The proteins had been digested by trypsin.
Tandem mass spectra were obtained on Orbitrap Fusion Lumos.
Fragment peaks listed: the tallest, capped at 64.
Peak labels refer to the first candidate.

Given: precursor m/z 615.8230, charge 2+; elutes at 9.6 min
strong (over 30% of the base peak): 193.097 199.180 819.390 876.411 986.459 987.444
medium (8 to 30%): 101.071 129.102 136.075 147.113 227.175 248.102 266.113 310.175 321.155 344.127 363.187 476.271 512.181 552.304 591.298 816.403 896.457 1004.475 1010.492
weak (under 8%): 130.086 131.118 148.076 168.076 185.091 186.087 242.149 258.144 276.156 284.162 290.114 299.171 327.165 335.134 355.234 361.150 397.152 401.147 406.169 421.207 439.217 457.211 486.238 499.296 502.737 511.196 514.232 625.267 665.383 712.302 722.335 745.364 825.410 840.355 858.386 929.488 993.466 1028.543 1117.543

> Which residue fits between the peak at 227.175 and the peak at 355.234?
The gap equals 128.059 and corresponds to glutamine (Q), which has a residue mass of 128.059.

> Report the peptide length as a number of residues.
11 residues in total.

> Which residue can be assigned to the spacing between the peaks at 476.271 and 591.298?
Taking the difference yields 115.027, in agreement with aspartate (D), residue mass 115.027.

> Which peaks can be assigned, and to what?
mz,ion
147.113,y1
276.156,y2
363.187,y3
476.271,y4
591.298,y5
722.335,y6
819.390,y7
876.411,y8
1004.475,y9
502.737,y9++
227.175,b2
355.234,b3
129.102,y1-H2O
130.086,y1-NH3
258.144,y2-H2O
986.459,y9-H2O
987.444,y9-NH3
199.180,a2
186.087,int(QG)
242.149,int(LQ)
299.171,int(LQG)
344.127,int(PMD)
401.147,int(GPMD)
457.211,int(PMDI)
101.071,immonium Q

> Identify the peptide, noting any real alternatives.
LLQGPMDISEK, 99%

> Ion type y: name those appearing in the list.
y1, y2, y3, y4, y5, y6, y7, y8 and y9.

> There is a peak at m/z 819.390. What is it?
That peak, m/z 819.390, is y7: the last 7 residues (PMDISEK), charge 1+.

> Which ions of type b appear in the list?
b2 and b3.

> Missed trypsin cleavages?
Zero missed sites.